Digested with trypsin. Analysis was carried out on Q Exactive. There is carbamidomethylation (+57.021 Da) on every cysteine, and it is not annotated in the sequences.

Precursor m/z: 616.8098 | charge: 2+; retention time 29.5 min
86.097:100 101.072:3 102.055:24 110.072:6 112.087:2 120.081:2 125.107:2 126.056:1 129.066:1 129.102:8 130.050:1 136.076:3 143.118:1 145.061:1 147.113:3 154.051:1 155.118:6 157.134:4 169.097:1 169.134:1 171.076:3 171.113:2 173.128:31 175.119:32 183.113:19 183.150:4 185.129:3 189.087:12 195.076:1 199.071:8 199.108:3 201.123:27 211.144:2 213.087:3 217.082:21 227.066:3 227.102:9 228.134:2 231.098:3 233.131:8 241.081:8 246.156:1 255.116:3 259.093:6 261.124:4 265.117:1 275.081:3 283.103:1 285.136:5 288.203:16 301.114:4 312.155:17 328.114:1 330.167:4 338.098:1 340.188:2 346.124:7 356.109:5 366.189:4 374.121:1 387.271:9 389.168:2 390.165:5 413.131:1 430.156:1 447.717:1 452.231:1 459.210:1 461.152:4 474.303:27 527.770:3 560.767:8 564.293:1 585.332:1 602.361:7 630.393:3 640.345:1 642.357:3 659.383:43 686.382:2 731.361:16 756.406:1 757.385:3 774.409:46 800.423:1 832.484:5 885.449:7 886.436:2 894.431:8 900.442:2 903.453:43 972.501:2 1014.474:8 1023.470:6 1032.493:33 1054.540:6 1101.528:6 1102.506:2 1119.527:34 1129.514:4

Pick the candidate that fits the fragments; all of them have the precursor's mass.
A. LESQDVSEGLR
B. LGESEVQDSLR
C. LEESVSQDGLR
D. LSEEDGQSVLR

LSEEDGQSVLR (D).

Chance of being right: 99%
Peaks accounted for: 175.119 is y1, 288.203 is y2, 387.271 is y3, 474.303 is y4, 602.361 is y5, 659.383 is y6, 774.409 is y7, 903.453 is y8, 452.231 is y8++, 1032.493 is y9, 1119.527 is y10, 201.123 is b2, 330.167 is b3, 459.210 is b4, 585.332 is y5-NH3, 642.357 is y6-NH3, 756.406 is y7-H2O, 757.385 is y7-NH3, 885.449 is y8-H2O, 1102.506 is y10-NH3, 183.113 is b2-H2O, 312.155 is b3-H2O, 173.128 is a2, 189.087 is internal SE-CO, 199.071 is internal SE-H2O, 217.082 is internal SE, 231.098 is internal EE-CO, 241.081 is internal EE-H2O, 259.093 is internal EE, 301.114 is internal DGQ, 328.114 is internal SEE-H2O, 346.124 is internal SEE, 356.109 is internal EED-H2O, 374.121 is internal EED, 430.156 is internal EDGQ, 461.152 is internal SEED, 86.097 is imm L/I, 101.072 is imm Q, 102.055 is imm E, 112.087 is imm R-NH3